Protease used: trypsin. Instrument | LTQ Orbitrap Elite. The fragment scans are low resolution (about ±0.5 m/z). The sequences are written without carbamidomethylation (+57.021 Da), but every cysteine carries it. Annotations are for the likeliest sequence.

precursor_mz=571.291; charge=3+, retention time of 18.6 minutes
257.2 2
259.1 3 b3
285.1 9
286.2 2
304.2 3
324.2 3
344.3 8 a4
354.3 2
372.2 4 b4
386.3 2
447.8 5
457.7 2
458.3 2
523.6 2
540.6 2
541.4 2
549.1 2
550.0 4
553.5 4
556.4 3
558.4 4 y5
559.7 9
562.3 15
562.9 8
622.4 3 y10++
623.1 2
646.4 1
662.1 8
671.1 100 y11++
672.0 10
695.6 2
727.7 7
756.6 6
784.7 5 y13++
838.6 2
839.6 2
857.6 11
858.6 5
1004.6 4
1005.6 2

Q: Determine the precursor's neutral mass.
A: (m/z − 1.00728) × 3 = 1710.851 Da.

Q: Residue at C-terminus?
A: It is arginine (R).

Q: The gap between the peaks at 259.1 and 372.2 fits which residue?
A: Delta = 113.1; match: leucine or isoleucine (L/I) (residue mass 113.1).

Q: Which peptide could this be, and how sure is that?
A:
- GSNIPYHTFHAQLAR [99%]

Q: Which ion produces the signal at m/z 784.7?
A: The peak at m/z 784.7 comes from y13++, that is, the last 13 residues (NIPYHTFHAQLAR), charge 2+.